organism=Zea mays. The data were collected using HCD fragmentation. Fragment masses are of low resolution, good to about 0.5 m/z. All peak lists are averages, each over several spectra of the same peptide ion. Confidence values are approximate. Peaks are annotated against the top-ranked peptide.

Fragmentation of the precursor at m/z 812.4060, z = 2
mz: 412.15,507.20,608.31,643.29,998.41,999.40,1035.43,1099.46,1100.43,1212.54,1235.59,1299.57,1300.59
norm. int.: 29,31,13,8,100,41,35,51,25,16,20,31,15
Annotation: 643.29 [y5] | 998.41 [y9] | 1099.46 [y10 +T] | 1212.54 [y11 +I] | 1299.57 [y12 +S] | 412.15 [b4] | 507.20 [b5-H2O] | 608.31 [b6-H2O] | 999.40 [y9 M+1] | 1100.43 [y10 M+1] | 1300.59 [y12 M+1]
Shortlist:
1. NPLSITPGSNVM[Oxidation]YSK 90%
PTMs: oxidation on M12